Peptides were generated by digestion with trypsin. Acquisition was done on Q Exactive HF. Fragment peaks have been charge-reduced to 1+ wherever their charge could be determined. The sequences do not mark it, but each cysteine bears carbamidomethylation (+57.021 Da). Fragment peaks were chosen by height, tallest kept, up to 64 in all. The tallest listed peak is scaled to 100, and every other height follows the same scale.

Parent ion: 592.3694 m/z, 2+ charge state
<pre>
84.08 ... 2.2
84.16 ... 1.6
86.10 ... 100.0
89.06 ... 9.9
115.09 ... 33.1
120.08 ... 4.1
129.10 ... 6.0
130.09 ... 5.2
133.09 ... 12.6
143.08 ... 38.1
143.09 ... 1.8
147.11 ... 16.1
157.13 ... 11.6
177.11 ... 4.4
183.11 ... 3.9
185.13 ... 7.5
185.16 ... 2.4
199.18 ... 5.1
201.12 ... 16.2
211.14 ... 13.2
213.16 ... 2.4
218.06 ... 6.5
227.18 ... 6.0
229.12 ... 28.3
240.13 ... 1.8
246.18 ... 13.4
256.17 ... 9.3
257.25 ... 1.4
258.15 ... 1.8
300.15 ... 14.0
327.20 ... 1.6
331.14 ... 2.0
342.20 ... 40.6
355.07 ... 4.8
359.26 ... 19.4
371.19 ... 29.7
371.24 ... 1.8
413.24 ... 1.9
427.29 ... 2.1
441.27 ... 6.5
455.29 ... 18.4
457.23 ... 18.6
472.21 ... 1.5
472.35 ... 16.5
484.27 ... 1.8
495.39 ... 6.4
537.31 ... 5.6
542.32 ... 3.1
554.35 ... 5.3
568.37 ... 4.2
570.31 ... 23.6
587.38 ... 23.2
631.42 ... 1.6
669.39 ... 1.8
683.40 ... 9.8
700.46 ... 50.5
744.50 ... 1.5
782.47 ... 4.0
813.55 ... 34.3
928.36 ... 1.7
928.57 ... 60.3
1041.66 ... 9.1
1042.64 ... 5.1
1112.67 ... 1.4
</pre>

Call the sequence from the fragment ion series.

Neutral mass 1182.724 Da (precursor m/z 592.3694, 2+).

y series from the C-terminal end, starting value H2O + H+ (19.018):
y1 147.11: +128.09 = K
y2 246.18: +99.07 = V
y3 359.26: +113.08 = L/I
y4 472.35: +113.09 = L/I
y5 587.38: +115.03 = D
y6 700.46: +113.08 = L/I
y7 813.55: +113.09 = L/I
y8 928.57: +115.02 = D
y9 1041.66: +113.09 = L/I
Step from the final y ion to the whole peptide (MH+): 142.07 = perhaps A + A

With a proton (1.007) as the starting point, the b ladder from the N-terminus reads:
b2 143.08: +142.07 = perhaps A + A
b3 256.17: +113.09 = L/I
b4 371.19: +115.02 = D
b5 484.27: +113.08 = L/I

Result: {142.07}LDLLDLLVK, incomplete where a mass is shown. Mass does not tell L from I, so L stands for either.

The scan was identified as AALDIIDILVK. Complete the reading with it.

- AA: calculated 142.074, observed 142.07
The whole peptide comes to 1182.722 Da, against 1182.724 measured.

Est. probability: 99%
What each peak is:
86.10 imm L/I
928.57 y8
700.46 y6
342.20 int(LDI)
143.08 b2
813.55 y7
115.09 a2
371.19 b4
229.12 int(LD)
587.38 y5
359.26 y3
457.23 int(DIID)
455.29 int(LDII)
472.35 y4
201.12 int(LD-CO)
147.11 y1
300.15 int(ALD)
246.18 y2
157.13 int(AL-CO)
256.17 b3
1041.66 y9
185.13 int(AL)
441.27 int(DILV)
227.18 int(II)
129.10 y1-H2O
130.09 y1-NH3
199.18 int(II-CO)
185.16 int(LV-CO)
213.16 int(LV)
84.08 imm K-NH3
413.24 int(ALDI)
484.27 b5